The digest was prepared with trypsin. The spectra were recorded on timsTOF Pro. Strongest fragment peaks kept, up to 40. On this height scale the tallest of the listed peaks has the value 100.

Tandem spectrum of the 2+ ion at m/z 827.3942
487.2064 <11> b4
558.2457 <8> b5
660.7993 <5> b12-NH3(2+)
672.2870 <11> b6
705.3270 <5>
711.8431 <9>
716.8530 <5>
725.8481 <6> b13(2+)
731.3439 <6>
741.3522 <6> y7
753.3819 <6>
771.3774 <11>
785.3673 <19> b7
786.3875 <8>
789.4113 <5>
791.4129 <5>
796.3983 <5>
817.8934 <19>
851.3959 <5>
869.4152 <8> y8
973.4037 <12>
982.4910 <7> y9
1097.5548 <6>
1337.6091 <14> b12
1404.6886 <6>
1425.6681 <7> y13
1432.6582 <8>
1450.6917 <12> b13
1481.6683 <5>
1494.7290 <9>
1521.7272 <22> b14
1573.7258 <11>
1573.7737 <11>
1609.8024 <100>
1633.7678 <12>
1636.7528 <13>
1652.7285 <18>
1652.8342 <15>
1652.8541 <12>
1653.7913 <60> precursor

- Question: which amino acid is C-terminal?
  N (asparagine).

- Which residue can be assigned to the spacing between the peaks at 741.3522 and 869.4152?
  Observed difference: 128.0630. Matching residue: glutamine (Q). Residue mass: 128.0586.

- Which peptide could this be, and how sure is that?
  DLEEANIQHEGTLAN [99%]

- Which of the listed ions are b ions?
  b4, b5, b6, b7, b12, b13 and b14.

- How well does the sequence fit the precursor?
  The theoretical value, m/z 827.3894, yields a relative error of +5.8 ppm.